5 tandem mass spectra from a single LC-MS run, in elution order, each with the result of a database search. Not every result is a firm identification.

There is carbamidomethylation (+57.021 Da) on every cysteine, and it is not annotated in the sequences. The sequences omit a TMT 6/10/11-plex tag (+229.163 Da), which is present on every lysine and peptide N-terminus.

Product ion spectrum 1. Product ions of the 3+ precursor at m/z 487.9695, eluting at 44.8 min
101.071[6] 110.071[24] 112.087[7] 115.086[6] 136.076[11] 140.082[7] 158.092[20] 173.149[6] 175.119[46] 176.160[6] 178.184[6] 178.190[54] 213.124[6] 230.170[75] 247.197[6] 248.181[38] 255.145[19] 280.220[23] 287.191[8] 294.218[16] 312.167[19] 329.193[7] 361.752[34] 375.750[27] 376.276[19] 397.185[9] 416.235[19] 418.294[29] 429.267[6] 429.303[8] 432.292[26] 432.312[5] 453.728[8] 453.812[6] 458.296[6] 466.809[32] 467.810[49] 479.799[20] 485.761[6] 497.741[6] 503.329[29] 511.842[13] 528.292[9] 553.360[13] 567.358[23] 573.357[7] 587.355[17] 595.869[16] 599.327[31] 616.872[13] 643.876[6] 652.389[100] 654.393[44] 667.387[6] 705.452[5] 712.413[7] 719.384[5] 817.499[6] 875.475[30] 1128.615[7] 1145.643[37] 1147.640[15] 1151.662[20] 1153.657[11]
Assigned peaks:
  101.071 imm(Q)
  112.087 imm(R-NH3)
  136.076 imm(Y)
  158.092 y1-NH3
  175.119 y1
  230.170 intact tag
  255.145 y2-NH3
  294.218 b1++
  312.167 y3-NH3
  329.193 y3
  375.750 b2++
  432.292 b3++
  467.810 b4++
  503.329 b5++
  528.292 y5
  567.358 b6++
  587.355 b7-NH3++
  595.869 b7++
  599.327 y6
  712.413 y7
  875.475 y8
Top hit: KYIAAQGPR, high
Taxon: Homo sapiens

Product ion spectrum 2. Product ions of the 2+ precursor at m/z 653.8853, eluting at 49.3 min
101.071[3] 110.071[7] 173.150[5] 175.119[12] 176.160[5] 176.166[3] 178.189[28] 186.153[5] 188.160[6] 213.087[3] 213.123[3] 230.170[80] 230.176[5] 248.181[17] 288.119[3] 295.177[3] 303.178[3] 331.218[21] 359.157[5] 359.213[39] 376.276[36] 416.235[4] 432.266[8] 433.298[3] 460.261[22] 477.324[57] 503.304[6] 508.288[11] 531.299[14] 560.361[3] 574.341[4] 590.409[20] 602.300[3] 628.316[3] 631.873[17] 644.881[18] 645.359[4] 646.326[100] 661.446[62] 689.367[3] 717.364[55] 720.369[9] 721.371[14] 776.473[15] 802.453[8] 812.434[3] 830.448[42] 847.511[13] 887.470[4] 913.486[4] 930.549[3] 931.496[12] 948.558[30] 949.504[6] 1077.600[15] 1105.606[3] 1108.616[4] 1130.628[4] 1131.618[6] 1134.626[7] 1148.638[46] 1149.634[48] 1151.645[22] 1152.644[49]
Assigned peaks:
  230.170 intact tag
  288.119 internal TAD
  331.218 a1
  359.157 internal TADA
  359.213 b1
  376.276 y1
  432.266 a2
  460.261 b2
  477.324 y2
  503.304 a3
  531.299 b3
  590.409 y3
  628.316 b4-H2O
  644.881 parent-H2O++
  646.326 b4
  661.446 y4
  689.367 a5
  717.364 b5
  776.473 y5
  802.453 a6
  812.434 b6-H2O
  830.448 b6
  847.511 y6
  913.486 b7-H2O
  930.549 y7-H2O
  931.496 b7
  948.558 y7
Top hit: ETADAITK, high
Taxon: Homo sapiens

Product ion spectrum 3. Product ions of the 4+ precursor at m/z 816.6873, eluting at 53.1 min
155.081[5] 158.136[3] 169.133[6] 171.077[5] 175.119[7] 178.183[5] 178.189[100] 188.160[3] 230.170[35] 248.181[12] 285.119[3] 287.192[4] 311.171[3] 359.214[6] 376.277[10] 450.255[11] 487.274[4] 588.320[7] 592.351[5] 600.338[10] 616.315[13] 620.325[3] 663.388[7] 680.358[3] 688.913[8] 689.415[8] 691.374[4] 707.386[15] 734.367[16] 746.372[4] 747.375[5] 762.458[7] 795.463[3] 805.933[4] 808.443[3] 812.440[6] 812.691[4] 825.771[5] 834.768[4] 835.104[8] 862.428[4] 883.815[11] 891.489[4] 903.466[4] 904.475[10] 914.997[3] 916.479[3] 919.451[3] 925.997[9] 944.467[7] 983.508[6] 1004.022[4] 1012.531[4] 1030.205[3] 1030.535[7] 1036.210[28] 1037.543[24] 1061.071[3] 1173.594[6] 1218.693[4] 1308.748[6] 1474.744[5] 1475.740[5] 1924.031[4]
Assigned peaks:
  230.170 intact tag
  359.214 b1
  376.277 y1
  487.274 b2
  588.320 a3
  592.351 y3
  600.338 b6++
  616.315 b3
  663.388 y4
  688.913 y9++
  689.415 y9++ 13C
  707.386 b8++
  762.458 y5
  812.440 parent-NH3++++
  812.691 parent-NH3++++ 13C
  834.768 b16+++
  835.104 b16+++ 13C
  925.997 y13++
  944.467 b12++
  983.508 y14++
Top hit: EQEPEKVDTEEDGKAEVASEK, high
Taxon: Homo sapiens

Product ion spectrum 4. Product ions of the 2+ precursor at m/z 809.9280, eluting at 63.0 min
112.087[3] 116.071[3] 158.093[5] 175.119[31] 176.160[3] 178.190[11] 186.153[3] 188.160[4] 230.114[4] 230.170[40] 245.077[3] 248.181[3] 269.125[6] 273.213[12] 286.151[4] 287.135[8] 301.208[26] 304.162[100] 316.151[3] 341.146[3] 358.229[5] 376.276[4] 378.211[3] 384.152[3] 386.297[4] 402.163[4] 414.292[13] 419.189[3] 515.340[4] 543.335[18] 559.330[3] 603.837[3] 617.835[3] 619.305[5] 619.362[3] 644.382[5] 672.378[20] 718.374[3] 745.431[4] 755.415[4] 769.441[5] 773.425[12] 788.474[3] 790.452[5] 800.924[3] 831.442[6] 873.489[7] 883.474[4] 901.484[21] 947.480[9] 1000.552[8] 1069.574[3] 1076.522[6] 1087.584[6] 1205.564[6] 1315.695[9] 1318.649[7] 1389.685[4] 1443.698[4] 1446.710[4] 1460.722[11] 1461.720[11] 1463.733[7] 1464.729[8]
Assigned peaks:
  112.087 imm(R-NH3)
  158.093 y1-NH3
  175.119 y1
  230.114 internal TQ
  230.170 intact tag
  245.077 internal DE
  273.213 a1
  286.151 y2-H2O
  287.135 y2-NH3
  301.208 b1
  304.162 y2
  316.151 internal SLD
  386.297 a2
  402.163 y3-NH3
  414.292 b2
  419.189 y3
  515.340 a3
  543.335 b3
  619.305 y5
  644.382 a4
  672.378 b4
  718.374 y6
  745.431 a5
  755.415 b5-H2O
  773.425 b5
  800.924 parent-H2O++
  873.489 a6
  883.474 b6-H2O
  901.484 b6
  947.480 y8
  1000.552 b7
  1069.574 b8-H2O
  1076.522 y9
  1087.584 b8
  1205.564 y10
  1315.695 b10
  1318.649 y11
Top hit: ALEETQVSLDER, high
Taxon: Homo sapiens

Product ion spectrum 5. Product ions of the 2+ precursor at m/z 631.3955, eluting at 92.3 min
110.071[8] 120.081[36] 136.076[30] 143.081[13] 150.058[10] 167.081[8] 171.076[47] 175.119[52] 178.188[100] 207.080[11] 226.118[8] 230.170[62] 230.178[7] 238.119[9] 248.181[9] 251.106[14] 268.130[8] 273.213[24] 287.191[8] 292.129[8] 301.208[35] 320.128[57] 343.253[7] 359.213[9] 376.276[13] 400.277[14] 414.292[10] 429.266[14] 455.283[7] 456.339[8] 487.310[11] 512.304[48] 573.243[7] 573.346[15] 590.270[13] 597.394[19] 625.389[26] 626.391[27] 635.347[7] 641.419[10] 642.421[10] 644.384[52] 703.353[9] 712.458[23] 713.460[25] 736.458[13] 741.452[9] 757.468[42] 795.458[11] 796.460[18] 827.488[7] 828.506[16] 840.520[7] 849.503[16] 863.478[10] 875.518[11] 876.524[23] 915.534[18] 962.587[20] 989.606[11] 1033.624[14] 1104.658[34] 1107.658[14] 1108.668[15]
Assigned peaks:
  136.076 imm(Y)
  175.119 y1
  230.170 intact tag
  273.213 a1
  301.208 b1
  414.292 b2
  641.419 b5
  712.458 b6
  875.518 b7
Top hit: AIGIGAYLVR, medium

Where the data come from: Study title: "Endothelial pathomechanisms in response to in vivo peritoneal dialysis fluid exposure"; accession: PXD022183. Derived from Homo sapiens. The study examines how exposure to conventional glucose-based peritoneal dialysis fluid changes the proteome of peritoneal vascular endothelium. Omental arterioles were micro-dissected from biopsies of children on peritoneal dialysis and of age-matched controls with normal renal function, then compared by TMT multiplexed proteomics; a parallel in vitro endothelial cell model tested dialysis fluid with and without alanyl-glutamine. Protease for the digest: trypsin. Instrument = Q Exactive; fragmentation = HCD.